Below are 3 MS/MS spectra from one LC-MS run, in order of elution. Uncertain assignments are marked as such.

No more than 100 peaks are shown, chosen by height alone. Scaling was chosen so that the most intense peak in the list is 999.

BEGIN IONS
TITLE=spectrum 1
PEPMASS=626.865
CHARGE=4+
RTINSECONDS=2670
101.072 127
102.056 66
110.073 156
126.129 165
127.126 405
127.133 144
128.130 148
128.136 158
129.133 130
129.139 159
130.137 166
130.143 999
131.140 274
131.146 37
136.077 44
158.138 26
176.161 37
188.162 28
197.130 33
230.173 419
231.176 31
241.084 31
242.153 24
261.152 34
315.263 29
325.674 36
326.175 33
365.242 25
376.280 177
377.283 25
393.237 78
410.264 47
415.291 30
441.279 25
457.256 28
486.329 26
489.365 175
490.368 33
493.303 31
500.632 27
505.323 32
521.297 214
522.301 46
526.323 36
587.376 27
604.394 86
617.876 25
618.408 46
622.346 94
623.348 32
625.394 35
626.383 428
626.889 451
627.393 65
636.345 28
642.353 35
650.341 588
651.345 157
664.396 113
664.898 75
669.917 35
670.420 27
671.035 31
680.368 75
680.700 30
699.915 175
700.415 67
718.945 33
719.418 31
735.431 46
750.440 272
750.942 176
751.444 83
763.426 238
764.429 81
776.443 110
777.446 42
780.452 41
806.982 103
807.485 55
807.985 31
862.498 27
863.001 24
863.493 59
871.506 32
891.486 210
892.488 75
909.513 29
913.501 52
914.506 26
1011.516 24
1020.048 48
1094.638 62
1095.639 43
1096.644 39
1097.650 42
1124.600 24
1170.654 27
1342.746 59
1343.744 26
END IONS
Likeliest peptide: [TMT6plex]-YQELQITAGK[TMT6plex]HGDDLK[TMT6plex] via the M+1 peak
Confidence: 99%
Fragment assignments:
* 101.072 = immonium Q
* 102.056 = immonium E
* 110.073 = immonium H
* 126.129 = reporter ion
* 127.126 = reporter ion
* 127.133 = reporter ion
* 128.130 = reporter ion
* 128.136 = reporter ion
* 129.133 = reporter ion
* 129.139 = reporter ion
* 130.137 = reporter ion
* 130.143 = reporter ion
* 131.140 = reporter ion
* 131.146 = reporter ion
* 136.077 = immonium Y
* 230.173 = intact tag
* 231.176 = intact tag M+1
* 242.153 = int(LQ)
* 365.242 = a1
* 376.280 = y1
* 377.283 = y1 M+1
* 393.237 = b1
* 415.291 = int(GK[TMT6plex])
* 457.256 = y6++
* 486.329 = int(AGK[TMT6plex])
* 489.365 = y2
* 490.368 = y2 M+1
* 493.303 = a2
* 500.632 = y10+++
* 521.297 = b2
* 522.301 = b2 M+1
* 587.376 = int(TAGK[TMT6plex])
* 604.394 = y3
* 650.341 = b3
* 651.345 = b3 M+1
* 664.396 = y8++
* 664.898 = y8++ M+1
* 699.915 = y9++
* 700.415 = y9++ M+1
* 719.418 = y4
* 735.431 = a4
* 750.440 = y10++
* 750.942 = y10++ M+1
* 751.444 = y10++ M+2
* 763.426 = b4
* 764.429 = b4 M+1
* 776.443 = y5
* 777.446 = y5 M+1
* 806.982 = y11++
* 807.485 = y11++ M+1
* 807.985 = y11++ M+2
* 862.498 = y12-NH3++
* 863.001 = y12-NH3++ M+1
* 863.493 = a5
* 891.486 = b5
* 892.488 = b5 M+1
* 913.501 = y6
* 914.506 = y6 M+1

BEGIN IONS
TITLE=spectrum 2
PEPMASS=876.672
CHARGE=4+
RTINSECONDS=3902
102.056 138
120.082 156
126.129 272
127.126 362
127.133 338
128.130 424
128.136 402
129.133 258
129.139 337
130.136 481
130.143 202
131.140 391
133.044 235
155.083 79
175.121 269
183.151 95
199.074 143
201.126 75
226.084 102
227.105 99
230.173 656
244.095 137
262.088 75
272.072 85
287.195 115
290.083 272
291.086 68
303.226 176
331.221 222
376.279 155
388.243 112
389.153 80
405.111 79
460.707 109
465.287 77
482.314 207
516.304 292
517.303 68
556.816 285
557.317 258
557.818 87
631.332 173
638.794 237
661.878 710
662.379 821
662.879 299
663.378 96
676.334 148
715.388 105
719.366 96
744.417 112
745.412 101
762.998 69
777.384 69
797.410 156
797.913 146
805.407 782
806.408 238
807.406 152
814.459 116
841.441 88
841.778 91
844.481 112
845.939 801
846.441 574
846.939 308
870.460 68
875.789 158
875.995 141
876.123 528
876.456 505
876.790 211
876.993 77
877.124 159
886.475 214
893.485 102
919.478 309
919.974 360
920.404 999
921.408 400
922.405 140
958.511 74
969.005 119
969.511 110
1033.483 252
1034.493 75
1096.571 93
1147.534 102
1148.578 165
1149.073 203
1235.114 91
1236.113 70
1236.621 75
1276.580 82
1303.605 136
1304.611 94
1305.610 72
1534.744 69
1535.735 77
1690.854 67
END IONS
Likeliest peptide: [TMT6plex]-GTQC[Carbamidomethyl]EDINEC[Carbamidomethyl]EVFPGVC[Carbamidomethyl]K[TMT6plex]N[Deamidated]GLC[Carbamidomethyl]VNSR via the M+2 peak
Confidence: 90%
Fragment assignments:
* 102.056 = immonium E
* 120.082 = immonium F
* 126.129 = reporter ion
* 127.126 = reporter ion
* 127.133 = reporter ion
* 128.130 = reporter ion
* 128.136 = reporter ion
* 129.133 = reporter ion
* 129.139 = reporter ion
* 130.136 = reporter ion
* 130.143 = reporter ion
* 131.140 = reporter ion
* 133.044 = immonium C(cam)
* 175.121 = y1
* 230.173 = intact tag
* 287.195 = b1
* 388.243 = b2
* 389.153 = int(C[Carbamidomethyl]EV)
* 405.111 = int(C[Carbamidomethyl]ED)
* 516.304 = b3
* 517.303 = b3 M+1
* 676.334 = b4
* 719.366 = y10++
* 797.410 = y12++
* 797.913 = y12++ M+1
* 805.407 = y7
* 806.408 = y7 M+1
* 807.406 = y7 M+2
* 845.939 = y13++
* 846.441 = y13++ M+1
* 846.939 = y13++ M+2
* 886.475 = int(PGVC[Carbamidomethyl]K[TMT6plex]N[Deamidated])
* 919.478 = y14++
* 919.974 = y14++ M+1
* 920.404 = b6
* 921.408 = b6 M+1
* 922.405 = b6 M+2
* 969.005 = y15++
* 969.511 = y15++ M+1
* 1033.483 = b7
* 1034.493 = b7 M+1
* 1147.534 = b8
* 1276.580 = b9
* 1690.854 = y13

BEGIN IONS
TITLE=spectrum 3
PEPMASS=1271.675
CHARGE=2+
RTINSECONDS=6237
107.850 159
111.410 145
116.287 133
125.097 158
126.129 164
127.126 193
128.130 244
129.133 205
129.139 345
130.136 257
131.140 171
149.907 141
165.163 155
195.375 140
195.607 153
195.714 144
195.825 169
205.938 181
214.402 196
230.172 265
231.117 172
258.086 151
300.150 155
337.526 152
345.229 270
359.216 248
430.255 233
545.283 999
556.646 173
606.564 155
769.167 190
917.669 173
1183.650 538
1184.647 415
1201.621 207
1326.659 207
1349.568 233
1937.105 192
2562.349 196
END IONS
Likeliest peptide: [TMT6plex]-EAN[Deamidated]GITSEVLDGLNPIQTDLGR
Confidence: 60%
Fragment assignments:
* 126.129 = reporter ion
* 127.126 = reporter ion
* 128.130 = reporter ion
* 129.133 = reporter ion
* 129.139 = reporter ion
* 130.136 = reporter ion
* 131.140 = reporter ion
* 230.172 = intact tag
* 345.229 = y3
* 359.216 = b1
* 430.255 = b2
* 545.283 = b3
* 1183.650 = y11
* 1184.647 = y11 M+1

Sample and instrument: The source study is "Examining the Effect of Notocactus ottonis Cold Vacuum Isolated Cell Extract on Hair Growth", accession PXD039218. Sample conditions: organism: Mus musculus; material: skin; treatment: vehicle (propylene glycol, ethanol, water); time: 1 week; fraction: 4. enzyme=trypsin. The instrument in this experiment was Q Exactive; ions were fragmented by HCD.